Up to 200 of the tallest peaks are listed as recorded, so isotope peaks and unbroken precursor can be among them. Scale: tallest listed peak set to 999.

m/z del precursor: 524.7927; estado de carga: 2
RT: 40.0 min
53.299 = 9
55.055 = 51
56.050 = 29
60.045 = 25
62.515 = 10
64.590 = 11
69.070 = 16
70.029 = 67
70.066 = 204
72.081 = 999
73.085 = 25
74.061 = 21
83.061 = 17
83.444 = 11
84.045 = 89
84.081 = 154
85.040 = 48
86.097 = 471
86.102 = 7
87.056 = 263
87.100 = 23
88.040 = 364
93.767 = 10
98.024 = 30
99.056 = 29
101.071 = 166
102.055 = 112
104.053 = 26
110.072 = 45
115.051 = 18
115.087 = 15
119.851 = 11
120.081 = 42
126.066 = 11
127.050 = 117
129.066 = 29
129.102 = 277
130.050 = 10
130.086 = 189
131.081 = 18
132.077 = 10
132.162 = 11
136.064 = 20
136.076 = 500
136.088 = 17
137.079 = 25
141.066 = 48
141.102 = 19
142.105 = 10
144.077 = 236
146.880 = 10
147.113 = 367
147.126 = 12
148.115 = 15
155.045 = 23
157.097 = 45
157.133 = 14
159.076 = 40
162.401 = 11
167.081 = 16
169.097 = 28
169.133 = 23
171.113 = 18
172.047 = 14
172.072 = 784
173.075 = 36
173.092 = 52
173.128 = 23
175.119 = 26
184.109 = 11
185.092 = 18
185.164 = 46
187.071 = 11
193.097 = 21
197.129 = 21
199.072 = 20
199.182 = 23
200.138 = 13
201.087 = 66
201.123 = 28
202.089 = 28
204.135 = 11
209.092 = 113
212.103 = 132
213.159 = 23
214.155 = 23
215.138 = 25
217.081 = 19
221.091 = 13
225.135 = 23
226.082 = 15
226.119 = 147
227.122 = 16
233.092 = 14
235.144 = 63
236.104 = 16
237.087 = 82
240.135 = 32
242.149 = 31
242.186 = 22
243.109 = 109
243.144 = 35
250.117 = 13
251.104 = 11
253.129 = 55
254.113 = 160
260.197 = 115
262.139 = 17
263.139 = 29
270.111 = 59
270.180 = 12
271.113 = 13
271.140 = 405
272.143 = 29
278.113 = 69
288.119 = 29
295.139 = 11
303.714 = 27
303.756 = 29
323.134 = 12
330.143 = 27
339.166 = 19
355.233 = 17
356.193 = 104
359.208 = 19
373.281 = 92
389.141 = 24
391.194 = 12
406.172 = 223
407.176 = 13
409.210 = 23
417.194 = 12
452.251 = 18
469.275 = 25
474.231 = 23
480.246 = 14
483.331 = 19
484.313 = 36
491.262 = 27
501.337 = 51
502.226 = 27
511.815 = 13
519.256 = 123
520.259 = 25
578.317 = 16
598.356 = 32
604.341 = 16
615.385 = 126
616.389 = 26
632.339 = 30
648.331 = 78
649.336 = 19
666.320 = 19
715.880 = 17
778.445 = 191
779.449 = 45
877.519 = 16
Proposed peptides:
#1 NGVYNQLIK - 99%
Monoisotopic mass: 1047.5713 Da; Mass error: -0.4 ppm; Share of listed intensity explained: 67%; Observed mass: 1047.571 Da; Order taken from the database: N1-G2
Explained peaks: 72.081: imm. V, 172.072: b2, 136.076: imm. Y, 86.097: imm. L/I, 271.140: b3, 147.113: y1, 129.102: y1-18, 87.056: a1, 144.077: a2, 406.172: internal YNQ, 778.445: y6, 130.086: y1-17, 101.071: imm. Q, 254.113: b3-17, 84.081: imm. K-17, 615.385: y5, 519.256: internal YNQL, 260.197: y2, 243.109: internal NQ, 356.193: internal NQL, 373.281: y3, 84.045: imm. Q-17, 278.113: internal YN, 235.144: internal VY-28, 253.129: b3-18, 501.337: y4, 157.097: internal GV, 779.449: y6 iso1, 173.075: b2 iso1, 484.313: y4-17, 243.144: a3, 598.356: y5-17, 242.149: internal QL, 263.139: internal VY, 272.143: b3 iso1, 616.389: y5 iso1, 137.079: imm. Y iso1, 73.085: imm. V iso1, 520.259: internal YNQL iso1, 469.275: internal NQLI, 87.100: imm. L/I iso1, 155.045: b2-17, 214.155: internal QL-28, 242.186: y2-18, 483.331: y4-18, 355.233: internal QLI, 877.519: y7, 148.115: y1 iso1, 407.176: internal YNQ iso1, 250.117: internal YN-28
Further peaks fit a co-eluting peptide: ASELPAAFDK (2+), giving 159.076: b2, 262.139: y2, 288.119: b3, 409.210: y3, 480.246: y4, 648.331: y6

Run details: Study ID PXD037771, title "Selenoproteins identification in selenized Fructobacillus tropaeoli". Sample: Fructobacillus tropaeoli. Experimental condition: strain: CRL 2034; material: cell-free extract; medium: MRSf; time: 24 h growth; extract: size-exclusion chromatography selenium peak fraction, trypsin digest. Digestion of the proteins employed trypsin. Acquisition: HCD on Q Exactive HF.